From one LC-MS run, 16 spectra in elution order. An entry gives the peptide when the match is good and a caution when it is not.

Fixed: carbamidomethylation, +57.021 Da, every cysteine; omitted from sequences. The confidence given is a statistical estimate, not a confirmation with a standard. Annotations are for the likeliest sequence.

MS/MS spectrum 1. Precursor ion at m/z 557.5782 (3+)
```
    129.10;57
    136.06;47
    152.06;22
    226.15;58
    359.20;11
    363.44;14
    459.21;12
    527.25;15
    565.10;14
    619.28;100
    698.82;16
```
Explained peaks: 619.28 (y5), 226.15 (b2), 129.10 (y1-H2O)
Call: KPS(+79.97)GSGDQSKPNCTK
ID confidence: doubtful, 25%
Other contenders: KPSGSGDQS(+79.97)KPNCTK (doubtful, 20%); KPSGS(+79.97)GDQSKPNCTK (doubtful, 15%)

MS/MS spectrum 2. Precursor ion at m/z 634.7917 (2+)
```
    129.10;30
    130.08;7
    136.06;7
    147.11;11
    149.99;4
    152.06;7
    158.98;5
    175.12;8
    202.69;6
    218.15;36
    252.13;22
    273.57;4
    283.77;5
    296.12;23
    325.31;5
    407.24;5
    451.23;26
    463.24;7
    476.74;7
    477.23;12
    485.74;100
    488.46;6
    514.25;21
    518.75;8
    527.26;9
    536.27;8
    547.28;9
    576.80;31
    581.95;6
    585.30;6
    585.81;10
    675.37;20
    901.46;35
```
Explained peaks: 147.11 (y1), 218.15 (y2), 547.28 (y5), 675.37 (y6), 901.46 (y8), 451.23 (y8++), 129.10 (y1-H2O), 130.08 (y1-NH3), 485.74 (y9-H3PO4++), 536.27 (y10-H3PO4++), 477.23 (b9-H3PO4++)
Call: VTS(+79.97)PEKAEEAK
ID confidence: confident, 98%
Intensity explained: 58%
Source protein: cAMP-regulated phosphoprotein 19 (ARPP19, P56211)

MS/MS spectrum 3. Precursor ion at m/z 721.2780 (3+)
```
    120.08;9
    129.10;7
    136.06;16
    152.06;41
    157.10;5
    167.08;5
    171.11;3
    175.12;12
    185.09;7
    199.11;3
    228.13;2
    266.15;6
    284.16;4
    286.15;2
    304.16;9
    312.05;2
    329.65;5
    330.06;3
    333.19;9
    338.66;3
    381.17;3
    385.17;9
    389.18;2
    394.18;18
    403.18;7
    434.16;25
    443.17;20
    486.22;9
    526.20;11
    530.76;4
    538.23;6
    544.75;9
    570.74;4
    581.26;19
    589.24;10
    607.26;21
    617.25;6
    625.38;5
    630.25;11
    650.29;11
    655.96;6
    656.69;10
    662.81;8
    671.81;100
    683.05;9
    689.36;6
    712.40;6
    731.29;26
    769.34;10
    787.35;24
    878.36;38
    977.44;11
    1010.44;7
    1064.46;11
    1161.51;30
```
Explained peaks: -
Call: no confident match

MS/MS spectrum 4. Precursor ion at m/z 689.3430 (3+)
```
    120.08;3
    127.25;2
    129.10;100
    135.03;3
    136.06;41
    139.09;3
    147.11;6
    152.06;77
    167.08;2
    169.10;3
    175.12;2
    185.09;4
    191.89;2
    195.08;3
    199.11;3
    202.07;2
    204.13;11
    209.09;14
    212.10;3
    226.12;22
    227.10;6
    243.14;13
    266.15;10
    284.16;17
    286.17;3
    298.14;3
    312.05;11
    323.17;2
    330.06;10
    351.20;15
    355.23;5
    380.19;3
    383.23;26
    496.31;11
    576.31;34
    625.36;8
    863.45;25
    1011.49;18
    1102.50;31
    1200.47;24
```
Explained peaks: 147.11 (y1), 204.13 (y2), 351.20 (y3), 576.31 (y5), 1200.47 (y10), 243.14 (b2), 625.36 (b6), 129.10 (y1-H2O), 1102.50 (y10-H3PO4), 863.45 (y16-H3PO4++), 226.12 (b2-NH3), 323.17 (b3-NH3), 266.15 (int. PSV-H2O), 284.16 (int. PSV), 286.17 (int. SVV), 298.14 (int. PEA), 383.23 (int. PSVV), 496.31 (int. PSVVI), 120.08 (imm. F)
Call: KNPSVVIKPEACS(+79.97)PQFGK
ID confidence: fairly confident, 90%
Intensity explained: 63%
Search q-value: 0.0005
Source protein: ATR-interacting protein (ATRIP, Q8WXE1)

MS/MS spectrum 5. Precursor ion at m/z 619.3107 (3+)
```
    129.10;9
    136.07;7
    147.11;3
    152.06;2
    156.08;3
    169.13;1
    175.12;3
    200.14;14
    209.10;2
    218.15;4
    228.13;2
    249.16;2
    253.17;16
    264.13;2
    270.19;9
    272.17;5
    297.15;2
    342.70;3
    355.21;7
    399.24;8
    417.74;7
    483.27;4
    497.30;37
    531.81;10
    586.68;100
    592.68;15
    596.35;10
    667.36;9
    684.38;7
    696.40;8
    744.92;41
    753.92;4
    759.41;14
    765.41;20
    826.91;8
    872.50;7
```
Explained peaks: -
Call: none found

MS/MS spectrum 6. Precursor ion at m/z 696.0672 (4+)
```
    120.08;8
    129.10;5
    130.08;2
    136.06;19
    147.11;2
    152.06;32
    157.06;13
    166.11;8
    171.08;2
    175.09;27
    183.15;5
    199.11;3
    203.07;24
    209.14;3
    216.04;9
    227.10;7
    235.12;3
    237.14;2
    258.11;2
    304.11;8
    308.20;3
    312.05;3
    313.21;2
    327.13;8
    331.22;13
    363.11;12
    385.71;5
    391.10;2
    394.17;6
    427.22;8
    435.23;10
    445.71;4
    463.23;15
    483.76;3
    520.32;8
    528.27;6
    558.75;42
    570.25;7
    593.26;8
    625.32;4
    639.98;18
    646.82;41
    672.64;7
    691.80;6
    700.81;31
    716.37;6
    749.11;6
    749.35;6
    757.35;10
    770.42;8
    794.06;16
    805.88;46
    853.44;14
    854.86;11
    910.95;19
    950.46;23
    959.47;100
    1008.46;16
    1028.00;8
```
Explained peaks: 331.22 (y2), 166.11 (y2++), 445.71 (y7++), 558.75 (y9++), 854.86 (y14++), 570.25 (y14+++), 1008.46 (y17++), 672.64 (y17+++), 203.07 (b2), 304.11 (b3), 313.21 (y2-H2O), 593.26 (y10-H3PO4++), 700.81 (y12-H3PO4++), 757.35 (y13-H3PO4++), 805.88 (y14-H3PO4++), 910.95 (y16-H3PO4++), 959.47 (y17-H3PO4++), 1028.00 (y18-H3PO4++), 199.11 (int. TP), 209.14 (int. VH-CO), 227.10 (int. PE), 235.12 (int. HP), 237.14 (int. VH), 308.20 (int. PPL), 463.23 (int. PEVH)
Call: SDTPEVHPPLPISQS(+79.97)PENESNDRR
ID confidence: confident, 98%
Intensity explained: 54%
Source protein: Histone-lysine N-methyltransferase 2A (KMT2A, Q03164)

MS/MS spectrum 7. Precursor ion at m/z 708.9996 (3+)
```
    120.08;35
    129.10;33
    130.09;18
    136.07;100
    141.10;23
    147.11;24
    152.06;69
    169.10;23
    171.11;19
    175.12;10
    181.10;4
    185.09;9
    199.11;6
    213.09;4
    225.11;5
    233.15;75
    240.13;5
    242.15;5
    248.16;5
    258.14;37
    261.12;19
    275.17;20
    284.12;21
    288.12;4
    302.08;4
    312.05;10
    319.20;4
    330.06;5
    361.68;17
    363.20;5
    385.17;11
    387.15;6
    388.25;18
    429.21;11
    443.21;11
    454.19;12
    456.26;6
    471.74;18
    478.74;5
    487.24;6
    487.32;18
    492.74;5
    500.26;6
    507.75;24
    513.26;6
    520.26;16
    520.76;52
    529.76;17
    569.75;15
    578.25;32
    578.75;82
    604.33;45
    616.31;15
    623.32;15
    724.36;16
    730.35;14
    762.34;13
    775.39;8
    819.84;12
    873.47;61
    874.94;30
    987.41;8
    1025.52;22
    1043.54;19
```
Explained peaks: 147.11 (y1), 275.17 (y2), 388.25 (y3), 487.32 (y4), 873.47 (y8), 261.12 (b2), 443.21 (b8++), 492.74 (b9++), 819.84 (b15++), 129.10 (y1-H2O), 130.09 (y1-NH3), 258.14 (y2-NH3), 471.74 (y9-H3PO4++), 1043.54 (y10-H3PO4), 288.12 (int. TEG), 385.17 (int. PTEG), 387.15 (int. PSSD)
Call: YPTEGISHVTS(+79.97)PSSDVIQK
ID confidence: fairly confident, 95%
Intensity explained: 26%
Source protein: Centrosomal protein of 85 kDa (CEP85, Q6P2H3)

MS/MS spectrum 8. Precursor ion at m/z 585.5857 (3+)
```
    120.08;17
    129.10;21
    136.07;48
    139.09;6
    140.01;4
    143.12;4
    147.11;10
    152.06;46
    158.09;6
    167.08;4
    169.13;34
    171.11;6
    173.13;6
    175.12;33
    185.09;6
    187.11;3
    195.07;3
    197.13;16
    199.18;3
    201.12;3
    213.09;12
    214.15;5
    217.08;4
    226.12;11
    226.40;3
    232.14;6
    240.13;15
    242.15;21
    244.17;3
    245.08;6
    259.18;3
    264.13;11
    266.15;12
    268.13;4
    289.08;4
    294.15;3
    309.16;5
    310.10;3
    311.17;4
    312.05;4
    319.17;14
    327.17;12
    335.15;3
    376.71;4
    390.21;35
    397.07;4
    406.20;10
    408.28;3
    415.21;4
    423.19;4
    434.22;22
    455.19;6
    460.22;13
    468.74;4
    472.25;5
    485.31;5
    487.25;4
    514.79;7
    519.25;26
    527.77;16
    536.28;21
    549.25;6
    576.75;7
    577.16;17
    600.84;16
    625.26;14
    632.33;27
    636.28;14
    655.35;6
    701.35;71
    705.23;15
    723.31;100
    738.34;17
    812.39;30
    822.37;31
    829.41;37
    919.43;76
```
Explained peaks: 175.12 (y1), 335.15 (y2), 434.22 (y3), 549.25 (y4), 636.28 (y5), 723.31 (y6), 822.37 (y7), 919.43 (y8), 460.22 (y8++), 397.07 (b3), 158.09 (y1-NH3), 577.16 (b5-H2O), 625.26 (b6-H3PO4), 705.23 (b6-H2O), 738.34 (b7-H3PO4), 309.16 (int. PTQ-H2O), 327.17 (int. PTQ)
Call: NDS(+79.97)PTQIPVSSDVCR
ID confidence: fairly confident, 95%
Intensity explained: 34%
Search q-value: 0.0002
Source protein: TBC1 domain family member 15 (TBC1D15, Q8TC07)

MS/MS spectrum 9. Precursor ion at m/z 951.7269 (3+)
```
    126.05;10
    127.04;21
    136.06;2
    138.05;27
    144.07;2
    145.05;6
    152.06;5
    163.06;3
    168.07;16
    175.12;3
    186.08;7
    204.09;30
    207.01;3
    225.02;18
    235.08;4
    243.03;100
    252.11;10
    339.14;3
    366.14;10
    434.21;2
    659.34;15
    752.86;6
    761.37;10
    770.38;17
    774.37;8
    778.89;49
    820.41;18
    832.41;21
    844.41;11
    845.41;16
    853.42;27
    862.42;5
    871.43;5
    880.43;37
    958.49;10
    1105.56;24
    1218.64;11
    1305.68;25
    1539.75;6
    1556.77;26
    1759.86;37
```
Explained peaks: -
Call: no confident match

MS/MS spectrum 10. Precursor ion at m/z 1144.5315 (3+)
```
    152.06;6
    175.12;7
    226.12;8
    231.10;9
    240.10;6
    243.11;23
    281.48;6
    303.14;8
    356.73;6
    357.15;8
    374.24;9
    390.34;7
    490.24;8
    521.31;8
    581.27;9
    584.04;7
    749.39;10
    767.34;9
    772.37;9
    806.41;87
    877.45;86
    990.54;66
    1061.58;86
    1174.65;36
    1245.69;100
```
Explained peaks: 374.24 (y3), 521.31 (y4), 749.39 (y6), 806.41 (y7), 877.45 (y8), 990.54 (y9), 1061.58 (y10), 1174.65 (y11), 1245.69 (y12), 303.14 (b2-NH3), 490.24 (b4-H2O), 243.11 (int. NQ), 357.15 (int. NQN)
Call: YRTSGS(+79.97)DEEQEGAGAINQNVALAIAGNNFNLK
ID confidence: doubtful, 35%
Other contenders: YRTS(+79.97)GSDEEQEGAGAINQNVALAIAGNNFNLK (doubtful, 35%); YRT(+79.97)SGSDEEQEGAGAINQNVALAIAGNNFNLK (doubtful, 15%); Y(+79.97)RTSGSDEEQEGAGAINQNVALAIAGNNFNLK (doubtful, 5%)
Source protein: Dedicator of cytokinesis protein 8 (DOCK8, Q8NF50)

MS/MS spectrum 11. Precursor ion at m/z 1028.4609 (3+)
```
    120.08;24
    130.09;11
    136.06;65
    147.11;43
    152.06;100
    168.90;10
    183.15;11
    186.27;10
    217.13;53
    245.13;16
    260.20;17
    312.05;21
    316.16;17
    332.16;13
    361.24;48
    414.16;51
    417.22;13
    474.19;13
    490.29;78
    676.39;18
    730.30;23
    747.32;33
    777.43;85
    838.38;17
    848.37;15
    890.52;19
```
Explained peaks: 147.11 (y1), 260.20 (y2), 361.24 (y3), 490.29 (y4), 676.39 (y6), 777.43 (y7), 890.52 (y8), 747.32 (b7), 848.37 (b8), 130.09 (y1-NH3), 414.16 (b4-H2O), 730.30 (b7-NH3), 217.13 (int. PF-CO), 245.13 (int. PF), 316.16 (int. PFA), 332.16 (int. PFS), 120.08 (imm. F)
Call: QSTDPFATSSTDPFSAANNS(+79.97)SITSVETLK
ID confidence: tentative, 40%
Other contenders: QSTDPFATSSTDPFSAANNSS(+79.97)ITSVETLK (doubtful, 30%); QSTDPFATSSTDPFS(+79.97)AANNSSITSVETLK (doubtful, 5%)

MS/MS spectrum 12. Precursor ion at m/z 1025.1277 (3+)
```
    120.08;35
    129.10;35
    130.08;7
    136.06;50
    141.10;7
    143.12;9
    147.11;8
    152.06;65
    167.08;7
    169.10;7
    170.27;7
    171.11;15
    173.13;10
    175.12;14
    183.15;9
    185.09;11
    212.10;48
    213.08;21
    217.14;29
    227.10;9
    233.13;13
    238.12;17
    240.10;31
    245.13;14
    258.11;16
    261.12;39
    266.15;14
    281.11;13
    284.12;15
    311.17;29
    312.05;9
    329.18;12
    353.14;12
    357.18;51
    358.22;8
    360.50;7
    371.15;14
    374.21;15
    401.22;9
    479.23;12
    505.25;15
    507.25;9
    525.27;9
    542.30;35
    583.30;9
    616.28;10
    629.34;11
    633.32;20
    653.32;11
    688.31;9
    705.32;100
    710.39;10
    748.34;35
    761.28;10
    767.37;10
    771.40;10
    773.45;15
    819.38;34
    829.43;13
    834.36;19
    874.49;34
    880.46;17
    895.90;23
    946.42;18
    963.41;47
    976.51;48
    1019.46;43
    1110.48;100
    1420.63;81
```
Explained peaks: 147.11 (y1), 479.23 (y4), 705.32 (y6), 834.36 (y7), 963.41 (y8), 1110.48 (y9), 1420.63 (y12), 895.90 (y16++), 946.42 (y17++), 129.10 (y1-H2O), 130.08 (y1-NH3), 261.12 (y2-NH3), 258.11 (b3-H3PO4), 357.18 (b4-H3PO4), 525.27 (b6-H3PO4), 1019.46 (parent-NH3+++), 266.15 (int. PAP), 284.12 (int. PDA), 311.17 (int. PNV), 371.15 (int. PDAS), 374.21 (int. PYI), 542.30 (int. PAPYI), 120.08 (imm. F)
Call: S(+79.97)TSVPAPYISVTPDASPNVFEEPESNMK
ID confidence: doubtful, 30%
Other contenders: STS(+79.97)VPAPYISVTPDASPNVFEEPESNMK (doubtful, 30%); STSVPAPYIS(+79.97)VTPDASPNVFEEPESNMK (doubtful, 10%); STSVPAPY(+79.97)ISVTPDASPNVFEEPESNMK (doubtful, 10%)

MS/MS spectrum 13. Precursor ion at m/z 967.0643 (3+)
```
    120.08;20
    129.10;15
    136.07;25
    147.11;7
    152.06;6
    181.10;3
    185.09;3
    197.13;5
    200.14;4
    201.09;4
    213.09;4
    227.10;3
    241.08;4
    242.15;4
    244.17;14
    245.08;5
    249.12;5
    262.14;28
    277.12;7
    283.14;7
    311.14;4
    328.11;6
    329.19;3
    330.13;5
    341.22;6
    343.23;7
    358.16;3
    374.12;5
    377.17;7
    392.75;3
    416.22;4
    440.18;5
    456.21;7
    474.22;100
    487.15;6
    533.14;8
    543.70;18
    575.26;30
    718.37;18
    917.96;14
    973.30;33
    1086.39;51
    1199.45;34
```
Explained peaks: 147.11 (y1), 262.14 (y2), 377.17 (y3), 474.22 (y4), 575.26 (y5), 533.14 (b4), 973.30 (b8), 487.15 (b8++), 1086.39 (b9), 543.70 (b9++), 1199.45 (b10), 129.10 (y1-H2O), 456.21 (y4-H2O), 201.09 (a2), 185.09 (int. PD-CO), 213.09 (int. PD), 245.08 (int. ED), 249.12 (int. FE-CO), 277.12 (int. FE), 283.14 (int. YF-CO), 311.14 (int. YF), 328.11 (int. PDD), 330.13 (int. EAE), 341.22 (int. NII), 358.16 (int. DEL), 374.12 (int. EED), 440.18 (int. YFE), 120.08 (imm. F), 136.07 (imm. Y)
Call: (+42.01)-GEHS(+79.97)PDNNIIYFEAEEDELTPDDK
ID confidence: fairly confident, 90%
Intensity explained: 83%
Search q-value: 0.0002
Source protein: Metal regulatory transcription factor 1 (MTF1, Q14872)

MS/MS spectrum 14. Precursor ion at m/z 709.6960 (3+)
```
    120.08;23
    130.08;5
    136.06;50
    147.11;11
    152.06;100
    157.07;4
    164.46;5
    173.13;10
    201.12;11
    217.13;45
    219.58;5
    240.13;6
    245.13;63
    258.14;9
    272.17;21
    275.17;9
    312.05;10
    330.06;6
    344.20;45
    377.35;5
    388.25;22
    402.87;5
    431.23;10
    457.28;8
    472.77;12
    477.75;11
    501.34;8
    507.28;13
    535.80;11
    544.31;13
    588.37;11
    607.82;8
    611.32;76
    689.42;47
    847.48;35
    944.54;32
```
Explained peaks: 147.11 (y1), 275.17 (y2), 388.25 (y3), 501.34 (y4), 588.37 (y5), 689.42 (y6), 847.48 (y8), 944.54 (y9), 472.77 (y9++), 201.12 (b2), 544.31 (b5), 130.08 (y1-NH3), 258.14 (y2-NH3), 507.28 (y10-H3PO4++), 535.80 (y11-H3PO4++), 607.82 (y13-H3PO4++), 173.13 (a2), 344.20 (int. PFV), 431.23 (int. SPFV), 457.28 (int. PFVL), 120.08 (imm. F)
Call: LSPFVLSAGSGS(+79.97)PSATSILQK
ID confidence: fairly confident, 90%
Intensity explained: 46%
Source protein: Synergin gamma (SYNRG, Q9UMZ2)

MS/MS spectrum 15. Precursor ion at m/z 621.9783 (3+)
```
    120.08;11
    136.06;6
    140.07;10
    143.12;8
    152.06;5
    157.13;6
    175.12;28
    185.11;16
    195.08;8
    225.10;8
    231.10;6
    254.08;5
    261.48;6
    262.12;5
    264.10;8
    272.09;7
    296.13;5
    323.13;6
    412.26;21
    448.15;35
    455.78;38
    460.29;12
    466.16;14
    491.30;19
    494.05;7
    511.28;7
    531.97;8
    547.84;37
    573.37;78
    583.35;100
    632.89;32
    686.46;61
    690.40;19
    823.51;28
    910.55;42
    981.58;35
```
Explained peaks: 175.12 (y1), 460.29 (y4), 573.37 (y5), 686.46 (y6), 823.51 (y7), 412.26 (y7++), 910.55 (y8), 455.78 (y8++), 981.58 (y9), 491.30 (y9++), 547.84 (y10++), 583.35 (y11++), 632.89 (y12++), 690.40 (y13++), 231.10 (b2), 225.10 (int. SH), 296.13 (int. ASH)
Call: ETS(+79.97)SDVALASHILTALR
ID confidence: tentative, 55%
Other contenders: ETSS(+79.97)DVALASHILTALR (doubtful, 30%); ET(+79.97)SSDVALASHILTALR (doubtful, 10%)
Source protein: DNA fragmentation factor subunit alpha (DFFA, O00273)

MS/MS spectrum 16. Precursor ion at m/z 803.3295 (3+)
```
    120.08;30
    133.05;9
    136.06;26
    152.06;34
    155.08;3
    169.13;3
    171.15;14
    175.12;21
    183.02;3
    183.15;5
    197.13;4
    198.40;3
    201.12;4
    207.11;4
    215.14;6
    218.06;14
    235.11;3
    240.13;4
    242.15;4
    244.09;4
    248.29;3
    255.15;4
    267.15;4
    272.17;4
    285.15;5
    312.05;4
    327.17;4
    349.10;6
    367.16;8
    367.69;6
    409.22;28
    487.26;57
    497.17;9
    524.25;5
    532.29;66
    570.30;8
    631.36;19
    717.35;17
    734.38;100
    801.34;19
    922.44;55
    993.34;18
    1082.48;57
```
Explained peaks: 175.12 (y1), 409.22 (y3), 524.25 (y4), 734.38 (y6), 367.69 (y6++), 922.44 (y8), 1082.48 (y9), 717.35 (y6-NH3), 993.34 (b8-H2O), 207.11 (int. SF-CO), 218.06 (int. CG), 235.11 (int. SF), 349.10 (int. CGM), 120.08 (imm. F)
Call: NNSY(+79.97)TSYTMAICGMPLDSFR
ID confidence: doubtful, 35%
Other contenders: NNS(+79.97)YTSYTMAICGMPLDSFR (doubtful, 15%); NNSYTS(+79.97)YTMAICGMPLDSFR (doubtful, 15%); NNSYTSY(+79.97)TMAICGMPLDSFR (doubtful, 15%)

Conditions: The sample originates from Homo sapiens. enzyme=trypsin. MS used: Q Exactive Plus.